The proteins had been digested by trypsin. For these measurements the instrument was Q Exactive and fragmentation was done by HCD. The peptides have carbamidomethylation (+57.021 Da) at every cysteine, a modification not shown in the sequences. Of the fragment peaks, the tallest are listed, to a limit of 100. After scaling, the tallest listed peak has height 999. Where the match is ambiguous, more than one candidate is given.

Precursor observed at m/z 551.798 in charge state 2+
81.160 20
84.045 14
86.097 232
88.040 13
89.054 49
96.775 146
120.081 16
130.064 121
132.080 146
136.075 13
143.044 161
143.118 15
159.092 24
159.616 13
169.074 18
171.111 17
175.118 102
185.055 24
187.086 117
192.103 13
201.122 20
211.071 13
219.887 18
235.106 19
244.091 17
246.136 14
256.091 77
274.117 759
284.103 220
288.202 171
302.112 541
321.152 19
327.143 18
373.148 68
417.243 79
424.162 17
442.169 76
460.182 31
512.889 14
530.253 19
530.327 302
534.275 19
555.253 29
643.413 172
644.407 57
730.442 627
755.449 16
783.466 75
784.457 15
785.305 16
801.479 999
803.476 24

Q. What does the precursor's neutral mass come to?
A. The value is 1101.581 Da, the product of (m/z − 1.00728) and 2.

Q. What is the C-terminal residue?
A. R = arginine.

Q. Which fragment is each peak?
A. y1 +R at 175.118, y2 +L at 288.202, y4 +EL at 530.327, y5 +L at 643.413, y6 +S at 730.442, y7 +A at 801.479, b2 +WD at 302.112, b3 +A at 373.148, b4 +S at 460.182, y7-H2O at 783.466, y7-NH3 at 784.457, b2-H2O at 284.103, b4-H2O at 442.169, b5-H2O at 555.253, a2 at 274.117, internal SL at 201.122, Imm-E-H2O at 84.045, Imm-L/I at 86.097, Imm-D at 88.040, Imm-W at 159.092

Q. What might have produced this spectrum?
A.
- WDASLELLR [95%]

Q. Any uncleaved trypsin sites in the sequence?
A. No missed sites.